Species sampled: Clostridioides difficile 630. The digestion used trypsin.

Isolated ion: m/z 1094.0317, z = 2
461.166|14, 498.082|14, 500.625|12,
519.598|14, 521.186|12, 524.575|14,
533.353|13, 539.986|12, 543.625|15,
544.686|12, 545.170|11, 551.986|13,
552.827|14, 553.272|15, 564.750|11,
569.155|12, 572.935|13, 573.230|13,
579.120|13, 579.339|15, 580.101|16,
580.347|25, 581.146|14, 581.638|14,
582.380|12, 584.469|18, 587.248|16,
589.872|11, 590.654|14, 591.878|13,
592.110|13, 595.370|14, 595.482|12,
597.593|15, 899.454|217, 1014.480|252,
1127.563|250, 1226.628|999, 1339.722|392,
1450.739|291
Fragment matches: b6-H2O (587.248); y7 (899.454); y8 (1014.480); y9 (1127.563); y10 (1226.628); y11 (1339.722); y12-NH3 (1450.739)
Peptide call: LGGDDFDQIVIDYLAEEFK
How sure: 90%
Modifications: none
Molecular formula: C100H147N21O34
Calculated mass: 2186.0419 Da
Share of listed intensity explained: 84%
Protein match: Chaperone protein DnaK (dnaK, Q182E8)
Residues: 199-217
Taxon: Clostridioides difficile
Measured neutral mass: 2186.049 Da